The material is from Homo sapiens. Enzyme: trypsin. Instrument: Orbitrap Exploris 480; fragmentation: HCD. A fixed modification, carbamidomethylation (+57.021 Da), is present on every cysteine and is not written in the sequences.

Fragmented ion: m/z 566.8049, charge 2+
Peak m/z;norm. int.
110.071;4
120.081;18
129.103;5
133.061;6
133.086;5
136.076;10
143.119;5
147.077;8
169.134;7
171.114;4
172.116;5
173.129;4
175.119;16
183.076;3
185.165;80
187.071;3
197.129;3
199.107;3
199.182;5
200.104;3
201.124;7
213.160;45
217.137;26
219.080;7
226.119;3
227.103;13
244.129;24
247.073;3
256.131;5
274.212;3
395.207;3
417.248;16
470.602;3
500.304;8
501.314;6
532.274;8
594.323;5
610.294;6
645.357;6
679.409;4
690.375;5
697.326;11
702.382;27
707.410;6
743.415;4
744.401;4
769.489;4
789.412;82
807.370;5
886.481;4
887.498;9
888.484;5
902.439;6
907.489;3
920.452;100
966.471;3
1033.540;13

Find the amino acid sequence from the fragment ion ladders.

The precursor's neutral mass is 1131.595 Da, given m/z 566.8049 and charge 2+.

y ions read from the C-terminal end; the starting point is water plus a proton (19.018):
y1 175.119: +156.101 = R
y3 417.248: +242.129 = tentatively E + L/I, or K + N, order unknown
y4 532.274: +115.026 = D
y5 645.357: +113.083 = L/I
y6 702.382: +57.025 = G
y7 789.412: +87.030 = S
y8 920.452: +131.040 = M
y9 1033.540: +113.088 = L/I
Going from the last y ion to the whole peptide (MH+): 99.06 = V

Reading, N- to C-terminus: VLMSGLD[242.129 Da]R (unresolved stretches are given as masses). Read L as L or I.

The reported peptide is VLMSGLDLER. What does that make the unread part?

242.129: LE, 242.127 by calculation
Its calculated mass is 1131.596 Da, and the precursor gives 1131.595.

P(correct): 0.99
Peak annotations: {"920.452": "y8", "789.412": "y7", "185.165": "a2", "213.160": "b2", "702.382": "y6", "175.119": "y1", "417.248": "y3", "1033.540": "y9", "532.274": "y4", "219.080": "int. MS", "902.439": "y8-H2O", "645.357": "y5", "143.119": "int. GL-CO", "171.114": "int. GL", "395.207": "y7++"}